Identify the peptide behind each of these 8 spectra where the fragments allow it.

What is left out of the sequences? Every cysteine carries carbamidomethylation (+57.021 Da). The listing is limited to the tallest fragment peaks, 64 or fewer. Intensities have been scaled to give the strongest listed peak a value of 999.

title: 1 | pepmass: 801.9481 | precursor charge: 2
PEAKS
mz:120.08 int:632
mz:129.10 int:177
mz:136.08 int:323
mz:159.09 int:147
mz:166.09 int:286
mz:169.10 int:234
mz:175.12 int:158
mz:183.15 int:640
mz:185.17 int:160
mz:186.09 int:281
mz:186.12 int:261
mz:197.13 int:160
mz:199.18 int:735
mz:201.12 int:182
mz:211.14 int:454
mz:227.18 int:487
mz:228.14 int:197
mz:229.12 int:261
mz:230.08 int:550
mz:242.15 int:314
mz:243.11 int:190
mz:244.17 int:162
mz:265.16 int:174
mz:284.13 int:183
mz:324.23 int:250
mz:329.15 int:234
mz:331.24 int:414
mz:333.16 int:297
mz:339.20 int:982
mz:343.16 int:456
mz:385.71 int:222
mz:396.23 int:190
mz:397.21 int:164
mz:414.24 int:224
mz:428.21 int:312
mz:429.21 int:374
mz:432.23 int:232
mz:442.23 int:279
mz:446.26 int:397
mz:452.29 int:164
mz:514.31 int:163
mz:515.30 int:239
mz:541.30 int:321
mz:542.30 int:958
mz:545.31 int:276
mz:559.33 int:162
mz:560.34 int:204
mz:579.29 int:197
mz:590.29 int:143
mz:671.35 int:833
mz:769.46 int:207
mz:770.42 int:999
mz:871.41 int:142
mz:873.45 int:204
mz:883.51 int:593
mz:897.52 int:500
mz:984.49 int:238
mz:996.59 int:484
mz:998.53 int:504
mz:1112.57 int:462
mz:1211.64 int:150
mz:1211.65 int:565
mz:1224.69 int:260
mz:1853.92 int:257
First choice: LLPLQGFQVLDNVF
Assignment confidence: 99%
Identified fragments: 166.09 is y_1 | 265.16 is y_2 | 227.18 is b_2 | 324.23 is b_3 | 769.46 is b_7 | 897.52 is b_8 | 996.59 is b_9 | 1224.69 is b_11 | 590.29 is y_5-NH3 | 199.18 is a_2 | 120.08 is Imm-F

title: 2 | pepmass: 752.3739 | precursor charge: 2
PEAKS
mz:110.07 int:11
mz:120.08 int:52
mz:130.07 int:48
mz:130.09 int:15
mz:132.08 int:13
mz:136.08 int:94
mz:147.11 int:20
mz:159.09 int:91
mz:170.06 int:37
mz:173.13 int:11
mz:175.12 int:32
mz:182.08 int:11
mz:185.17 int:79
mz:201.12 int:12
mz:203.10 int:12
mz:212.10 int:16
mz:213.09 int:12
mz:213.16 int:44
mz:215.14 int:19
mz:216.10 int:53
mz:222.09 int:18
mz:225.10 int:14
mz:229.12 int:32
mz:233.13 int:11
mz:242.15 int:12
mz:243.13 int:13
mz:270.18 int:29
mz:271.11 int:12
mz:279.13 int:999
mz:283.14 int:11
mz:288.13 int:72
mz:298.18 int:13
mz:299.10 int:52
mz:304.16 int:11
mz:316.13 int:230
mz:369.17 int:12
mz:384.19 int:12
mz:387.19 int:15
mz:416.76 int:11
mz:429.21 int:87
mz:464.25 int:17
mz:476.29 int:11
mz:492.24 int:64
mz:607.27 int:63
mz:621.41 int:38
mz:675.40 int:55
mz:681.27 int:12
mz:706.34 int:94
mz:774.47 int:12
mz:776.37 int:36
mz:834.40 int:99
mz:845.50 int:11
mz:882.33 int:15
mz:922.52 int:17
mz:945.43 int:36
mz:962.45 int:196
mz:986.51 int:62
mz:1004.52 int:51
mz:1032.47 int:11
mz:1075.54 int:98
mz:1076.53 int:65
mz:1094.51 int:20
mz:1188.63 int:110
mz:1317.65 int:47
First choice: WELLQQVDTST(fo)R
Assignment confidence: 70%
Lower-ranked matches: WELLQQVDTS(fo)TR (confidence 10%); WELLQQVDT(fo)STR (confidence 5%)
Identified fragments for the first candidate: 175.12 is y_1 | 304.16 is y_2 | 492.24 is y_4 | 607.27 is y_5 | 706.34 is y_6 | 834.40 is y_7 | 962.45 is y_8 | 1075.54 is y_9 | 1188.63 is y_10 | 1317.65 is y_11 | 316.13 is b_2 | 429.21 is b_3 | 945.43 is y_8-NH3 | 288.13 is a_2 | 159.09 is Imm-W

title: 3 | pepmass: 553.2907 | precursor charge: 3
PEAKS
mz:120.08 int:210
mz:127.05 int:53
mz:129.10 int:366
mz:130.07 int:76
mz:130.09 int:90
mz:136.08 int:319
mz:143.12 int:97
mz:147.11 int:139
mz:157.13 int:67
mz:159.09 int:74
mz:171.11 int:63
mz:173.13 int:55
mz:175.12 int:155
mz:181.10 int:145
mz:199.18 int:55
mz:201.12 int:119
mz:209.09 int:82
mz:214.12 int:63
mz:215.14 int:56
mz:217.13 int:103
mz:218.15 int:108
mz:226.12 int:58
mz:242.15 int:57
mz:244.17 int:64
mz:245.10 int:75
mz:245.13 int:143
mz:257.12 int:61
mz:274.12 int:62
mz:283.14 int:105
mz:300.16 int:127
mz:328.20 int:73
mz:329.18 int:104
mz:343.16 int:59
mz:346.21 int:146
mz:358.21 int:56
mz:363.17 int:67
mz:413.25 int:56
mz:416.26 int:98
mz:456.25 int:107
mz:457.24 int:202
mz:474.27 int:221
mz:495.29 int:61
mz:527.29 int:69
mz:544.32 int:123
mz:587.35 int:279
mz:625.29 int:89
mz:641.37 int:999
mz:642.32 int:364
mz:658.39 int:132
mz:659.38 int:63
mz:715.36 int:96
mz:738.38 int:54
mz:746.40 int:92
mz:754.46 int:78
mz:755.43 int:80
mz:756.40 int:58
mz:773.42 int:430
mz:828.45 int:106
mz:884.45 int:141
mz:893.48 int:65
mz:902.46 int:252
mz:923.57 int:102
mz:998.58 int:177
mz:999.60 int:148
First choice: DLERQLDEIADLAR selected as M+1
Assignment confidence: 75%
Identified fragments: 175.12 is y_1 | 474.27 is y_4 | 658.39 is y_6 | 902.46 is y_8 | 642.32 is b_5 | 456.25 is y_4-H2O | 457.24 is y_4-NH3 | 527.29 is y_5-H2O | 884.45 is y_8-H2O | 625.29 is b_5-NH3 | 738.38 is b_6-NH3 | 201.12 is a_2

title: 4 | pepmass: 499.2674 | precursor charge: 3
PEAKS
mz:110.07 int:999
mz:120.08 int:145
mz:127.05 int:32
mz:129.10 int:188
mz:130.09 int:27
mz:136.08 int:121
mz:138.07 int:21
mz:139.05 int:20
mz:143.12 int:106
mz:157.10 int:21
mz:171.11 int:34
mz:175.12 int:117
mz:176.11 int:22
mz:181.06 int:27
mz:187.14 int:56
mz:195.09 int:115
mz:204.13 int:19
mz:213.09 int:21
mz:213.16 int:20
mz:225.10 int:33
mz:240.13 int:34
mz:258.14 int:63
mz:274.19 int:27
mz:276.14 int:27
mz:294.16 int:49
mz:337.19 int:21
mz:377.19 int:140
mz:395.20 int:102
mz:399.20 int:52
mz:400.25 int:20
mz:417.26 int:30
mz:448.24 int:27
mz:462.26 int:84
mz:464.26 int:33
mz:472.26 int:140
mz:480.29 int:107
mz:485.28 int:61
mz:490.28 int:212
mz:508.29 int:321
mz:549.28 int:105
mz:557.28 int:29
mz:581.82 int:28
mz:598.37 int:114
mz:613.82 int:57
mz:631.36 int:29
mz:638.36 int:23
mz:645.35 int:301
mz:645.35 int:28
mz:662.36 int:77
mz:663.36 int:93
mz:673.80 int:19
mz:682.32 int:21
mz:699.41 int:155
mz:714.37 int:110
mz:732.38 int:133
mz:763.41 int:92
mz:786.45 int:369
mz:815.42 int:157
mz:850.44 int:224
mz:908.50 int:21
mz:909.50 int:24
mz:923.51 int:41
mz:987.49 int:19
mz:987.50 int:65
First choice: HGVTIHSTLQM(ox)VR selected as M+1
Assignment confidence: 99%
Identified fragments: 175.12 is y_1 | 274.19 is y_2 | 549.28 is y_4 | 662.36 is y_5 | 763.41 is y_6 | 850.44 is y_7 | 987.50 is y_8 | 195.09 is b_2 | 294.16 is b_3 | 395.20 is b_4 | 508.29 is b_5 | 645.35 is b_6 | 732.38 is b_7 | 485.28 is y_4-CH4SO | 598.37 is y_5-CH4SO | 699.41 is y_6-CH4SO | 786.45 is y_7-CH4SO | 276.14 is b_3-H2O | 377.19 is b_4-H2O | 490.28 is b_5-H2O | 714.37 is b_7-H2O | 815.42 is b_8-H2O | 480.29 is a_5 | 129.10 is int(GV-CO) | 157.10 is int(GV) | 225.10 is int(HS) | 240.13 is int(GVT-H2O) | 258.14 is int(GVT) | 110.07 is Imm-H

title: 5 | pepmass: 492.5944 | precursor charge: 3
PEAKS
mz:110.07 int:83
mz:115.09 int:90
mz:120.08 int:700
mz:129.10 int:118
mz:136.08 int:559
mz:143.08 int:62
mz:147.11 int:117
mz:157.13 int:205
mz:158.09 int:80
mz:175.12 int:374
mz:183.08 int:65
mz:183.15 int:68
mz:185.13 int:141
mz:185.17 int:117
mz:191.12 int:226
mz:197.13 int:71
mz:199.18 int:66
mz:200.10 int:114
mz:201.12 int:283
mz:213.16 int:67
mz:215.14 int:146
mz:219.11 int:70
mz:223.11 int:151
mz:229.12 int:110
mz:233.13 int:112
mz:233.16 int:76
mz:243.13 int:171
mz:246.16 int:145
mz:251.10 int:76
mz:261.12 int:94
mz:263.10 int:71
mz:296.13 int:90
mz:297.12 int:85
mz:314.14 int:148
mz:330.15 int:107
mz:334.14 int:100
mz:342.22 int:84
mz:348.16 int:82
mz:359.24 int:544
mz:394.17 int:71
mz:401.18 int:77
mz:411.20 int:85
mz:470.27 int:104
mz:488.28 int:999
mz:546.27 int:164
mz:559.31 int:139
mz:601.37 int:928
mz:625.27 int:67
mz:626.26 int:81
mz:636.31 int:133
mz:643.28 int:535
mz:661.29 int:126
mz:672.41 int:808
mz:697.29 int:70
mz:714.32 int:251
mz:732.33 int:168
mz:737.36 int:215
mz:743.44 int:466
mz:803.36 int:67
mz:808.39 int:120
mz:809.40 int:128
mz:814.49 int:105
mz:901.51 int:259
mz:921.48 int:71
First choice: QANPYSAAALELAR selected as M+1
Assignment confidence: 99%
Identified fragments: 175.12 is y_1 | 246.16 is y_2 | 359.24 is y_3 | 488.28 is y_4 | 601.37 is y_5 | 672.41 is y_6 | 743.44 is y_7 | 814.49 is y_8 | 901.51 is y_9 | 200.10 is b_2 | 314.14 is b_3 | 411.20 is b_4 | 661.29 is b_6 | 732.33 is b_7 | 803.36 is b_8 | 158.09 is y_1-NH3 | 342.22 is y_3-NH3 | 470.27 is y_4-H2O | 183.08 is b_2-NH3 | 296.13 is b_3-H2O | 297.12 is b_3-NH3 | 394.17 is b_4-NH3 | 643.28 is b_6-H2O | 714.32 is b_7-H2O | 115.09 is int(AA-CO) | 143.08 is int(AA) | 157.13 is int(AL-CO) | 185.13 is int(AL) | 215.14 is int(LE-CO) | 223.11 is int(YS-CO) | 233.13 is int(PY-CO) | 243.13 is int(LE) | 251.10 is int(YS) | 261.12 is int(PY) | 330.15 is int(PYS-H2O) | 348.16 is int(PYS) | 136.08 is Imm-Y

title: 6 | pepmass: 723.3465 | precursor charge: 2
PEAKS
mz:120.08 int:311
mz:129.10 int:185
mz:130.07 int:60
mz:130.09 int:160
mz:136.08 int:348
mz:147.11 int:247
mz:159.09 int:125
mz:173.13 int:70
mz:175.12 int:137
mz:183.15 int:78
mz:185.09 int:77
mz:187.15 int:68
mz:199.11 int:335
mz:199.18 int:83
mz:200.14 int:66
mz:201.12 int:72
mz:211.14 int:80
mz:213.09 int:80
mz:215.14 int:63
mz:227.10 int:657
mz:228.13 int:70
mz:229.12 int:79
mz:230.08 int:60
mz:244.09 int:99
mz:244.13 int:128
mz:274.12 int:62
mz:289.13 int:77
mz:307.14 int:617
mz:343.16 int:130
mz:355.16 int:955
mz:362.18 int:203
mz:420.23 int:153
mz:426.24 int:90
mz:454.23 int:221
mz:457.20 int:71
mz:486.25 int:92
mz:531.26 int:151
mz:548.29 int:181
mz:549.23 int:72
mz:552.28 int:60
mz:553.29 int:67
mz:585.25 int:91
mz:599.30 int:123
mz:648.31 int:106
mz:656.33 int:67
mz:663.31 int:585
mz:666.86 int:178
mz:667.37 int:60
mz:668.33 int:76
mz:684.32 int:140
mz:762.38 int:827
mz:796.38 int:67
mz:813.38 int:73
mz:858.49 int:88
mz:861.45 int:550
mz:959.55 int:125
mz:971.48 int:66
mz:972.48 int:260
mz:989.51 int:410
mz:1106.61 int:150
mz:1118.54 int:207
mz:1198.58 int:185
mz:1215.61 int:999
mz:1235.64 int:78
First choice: (fo)-TTPEQVVDQICK
Assignment confidence: 75%
Lower-ranked matches: TT(fo)PEQVVDQICK (confidence 5%); T(fo)TPEQVVDQICK (confidence 5%)
Identified fragments for the first candidate: 147.11 is y_1 | 307.14 is y_2 | 420.23 is y_3 | 548.29 is y_4 | 663.31 is y_5 | 762.38 is y_6 | 861.45 is y_7 | 989.51 is y_8 | 1118.54 is y_9 | 1215.61 is y_10 | 457.20 is b_4 | 585.25 is b_5 | 684.32 is b_6 | 129.10 is y_1-H2O | 130.09 is y_1-NH3 | 289.13 is y_2-H2O | 531.26 is y_4-NH3 | 972.48 is y_8-NH3 | 486.25 is y_8-H2O++ | 1198.58 is y_10-NH3 | 599.30 is y_10-H2O++ | 213.09 is b_2-H2O | 656.33 is a_6 | 199.11 is int(TP) | 200.14 is int(QV-CO) | 227.10 is int(PE) | 228.13 is int(QV) | 244.09 is int(DQ) | 274.12 is int(IC) | 343.16 is int(VDQ) | 355.16 is int(PEQ) | 454.23 is int(PEQV)

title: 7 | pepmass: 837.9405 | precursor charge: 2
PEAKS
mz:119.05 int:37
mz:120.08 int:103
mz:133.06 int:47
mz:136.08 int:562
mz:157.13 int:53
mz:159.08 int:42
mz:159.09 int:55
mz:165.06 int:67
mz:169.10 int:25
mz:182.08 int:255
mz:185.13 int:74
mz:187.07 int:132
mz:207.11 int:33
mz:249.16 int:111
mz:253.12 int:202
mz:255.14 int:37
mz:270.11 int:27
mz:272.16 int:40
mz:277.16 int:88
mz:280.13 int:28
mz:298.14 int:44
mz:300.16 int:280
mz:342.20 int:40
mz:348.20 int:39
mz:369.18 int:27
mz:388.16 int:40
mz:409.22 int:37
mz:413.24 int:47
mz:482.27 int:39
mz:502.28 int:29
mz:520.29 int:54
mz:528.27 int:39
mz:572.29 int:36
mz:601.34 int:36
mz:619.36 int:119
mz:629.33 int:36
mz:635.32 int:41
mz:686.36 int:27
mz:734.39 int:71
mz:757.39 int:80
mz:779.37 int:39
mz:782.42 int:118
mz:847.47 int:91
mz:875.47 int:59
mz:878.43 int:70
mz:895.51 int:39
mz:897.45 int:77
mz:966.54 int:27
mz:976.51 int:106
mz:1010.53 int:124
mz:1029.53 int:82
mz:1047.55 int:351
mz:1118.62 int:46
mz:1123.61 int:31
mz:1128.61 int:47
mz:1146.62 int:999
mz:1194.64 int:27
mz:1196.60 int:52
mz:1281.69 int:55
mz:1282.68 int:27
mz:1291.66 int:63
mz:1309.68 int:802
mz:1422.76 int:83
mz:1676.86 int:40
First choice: DALLDPIHTAVYIAY
Assignment confidence: 99%
Identified fragments: 182.08 is y_1 | 253.12 is y_2 | 187.07 is b_2 | 300.16 is b_3 | 413.24 is b_4 | 528.27 is b_5 | 875.47 is b_8 | 976.51 is b_9 | 1047.55 is b_10 | 1146.62 is b_11 | 1309.68 is b_12 | 1422.76 is b_13 | 1029.53 is b_10-H2O | 1128.61 is b_11-H2O | 1291.66 is b_12-H2O | 159.08 is a_2 | 272.16 is a_3 | 847.47 is a_8 | 1118.62 is a_11 | 1281.69 is a_12 | 157.13 is int(AL-CO) | 185.13 is int(AL) | 249.16 is int(YI-CO) | 277.16 is int(YI) | 342.20 is int(LLD) | 520.29 is int(PIHTA) | 619.36 is int(PIHTAV) | 136.08 is Imm-Y

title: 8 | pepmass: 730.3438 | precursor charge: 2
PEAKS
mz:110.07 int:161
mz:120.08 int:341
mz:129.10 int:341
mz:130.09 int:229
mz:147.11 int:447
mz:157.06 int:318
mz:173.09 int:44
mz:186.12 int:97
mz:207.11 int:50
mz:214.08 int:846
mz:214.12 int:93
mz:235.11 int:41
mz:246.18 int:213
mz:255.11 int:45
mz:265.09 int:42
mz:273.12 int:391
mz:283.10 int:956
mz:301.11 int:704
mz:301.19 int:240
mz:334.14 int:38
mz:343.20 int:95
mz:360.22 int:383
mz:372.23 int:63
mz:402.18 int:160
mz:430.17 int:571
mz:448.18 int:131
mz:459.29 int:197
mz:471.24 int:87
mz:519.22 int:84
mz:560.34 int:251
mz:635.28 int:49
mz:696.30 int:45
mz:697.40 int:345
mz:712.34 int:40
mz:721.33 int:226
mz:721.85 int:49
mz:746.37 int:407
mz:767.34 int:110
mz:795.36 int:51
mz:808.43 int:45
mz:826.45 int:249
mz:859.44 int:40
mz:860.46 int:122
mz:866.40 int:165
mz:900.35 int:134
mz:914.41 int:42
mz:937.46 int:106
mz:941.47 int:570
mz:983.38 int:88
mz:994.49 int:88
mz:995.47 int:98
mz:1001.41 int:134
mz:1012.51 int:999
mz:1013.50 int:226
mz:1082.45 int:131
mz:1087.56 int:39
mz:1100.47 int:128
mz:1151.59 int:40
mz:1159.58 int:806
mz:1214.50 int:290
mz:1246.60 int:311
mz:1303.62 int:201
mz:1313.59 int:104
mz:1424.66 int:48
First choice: (fo)-GAGSFADEHTVNVK
Assignment confidence: 90%
Identified fragments: 147.11 is y_1 | 246.18 is y_2 | 360.22 is y_3 | 459.29 is y_4 | 560.34 is y_5 | 697.40 is y_6 | 826.45 is y_7 | 941.47 is y_8 | 471.24 is y_8++ | 1012.51 is y_9 | 1159.58 is y_10 | 1246.60 is y_11 | 1303.62 is y_12 | 157.06 is b_2 | 214.08 is b_3 | 301.11 is b_4 | 448.18 is b_5 | 519.22 is b_6 | 900.35 is b_9 | 1001.41 is b_10 | 1100.47 is b_11 | 1214.50 is b_12 | 1313.59 is b_13 | 129.10 is y_1-H2O | 130.09 is y_1-NH3 | 343.20 is y_3-NH3 | 808.43 is y_7-H2O | 994.49 is y_9-H2O | 283.10 is b_4-H2O | 430.17 is b_5-H2O | 983.38 is b_10-H2O | 1082.45 is b_11-H2O | 273.12 is a_4 | 721.33 is precursor-H2O++ | 186.12 is int(VN-CO) | 207.11 is int(SF-CO) | 214.12 is int(VN) | 235.11 is int(SF) | 334.14 is int(FAD) | 110.07 is Imm-H | 120.08 is Imm-F

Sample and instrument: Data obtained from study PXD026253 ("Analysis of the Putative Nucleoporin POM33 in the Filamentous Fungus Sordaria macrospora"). Sample source (organism): Sordaria macrospora. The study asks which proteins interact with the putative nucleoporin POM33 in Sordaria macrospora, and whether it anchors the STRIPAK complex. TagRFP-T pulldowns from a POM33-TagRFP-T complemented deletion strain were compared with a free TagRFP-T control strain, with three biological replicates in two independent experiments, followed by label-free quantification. Mycelium grown 3 d in liquid BMM; anti-TagRFP-T immunoprecipitation on Protein G Dynabeads; SDS-PAGE, lanes cut into 4 pieces, tryptic in-gel digestion, C18 StageTips; nanoLC C18 94 min gradient, Q Exactive HF, top10 HCD DDA; MaxQuant LFQ. Proteolysis: trypsin. Run on Q Exactive HF. Processing: isotope clusters collapsed and converted to charge 1; other peaks left as measured.